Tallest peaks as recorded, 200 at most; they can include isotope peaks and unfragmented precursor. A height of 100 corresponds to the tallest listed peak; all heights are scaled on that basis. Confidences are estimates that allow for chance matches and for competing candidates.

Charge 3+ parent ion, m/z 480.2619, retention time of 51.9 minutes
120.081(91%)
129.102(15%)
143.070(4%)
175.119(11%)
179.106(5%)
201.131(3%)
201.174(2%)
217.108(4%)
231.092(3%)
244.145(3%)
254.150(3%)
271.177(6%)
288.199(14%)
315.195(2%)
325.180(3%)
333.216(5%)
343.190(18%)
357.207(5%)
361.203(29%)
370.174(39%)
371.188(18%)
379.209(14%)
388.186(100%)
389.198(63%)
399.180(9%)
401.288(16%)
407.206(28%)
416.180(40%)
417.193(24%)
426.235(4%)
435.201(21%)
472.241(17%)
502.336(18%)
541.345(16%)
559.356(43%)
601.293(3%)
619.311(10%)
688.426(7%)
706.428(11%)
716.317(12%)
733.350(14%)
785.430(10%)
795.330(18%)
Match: KIDDFNFGTLLR [very high, 99%]
Formula: C66H103N17O19; Error: +1.6 ppm; Share of listed intensity explained: 36%; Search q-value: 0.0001
Fragment annotation: 175.119 y1, 288.199 y2, 401.288 y3, 502.336 y4, 559.356 y5, 706.428 y6, 472.241 b4, 619.311 b5, 733.350 b6, 271.177 y2-NH3, 541.345 y5-H2O, 601.293 b5-H2O, 716.317 b6-NH3, 120.081 Imm-F

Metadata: Proteins were proteolysed with trypsin.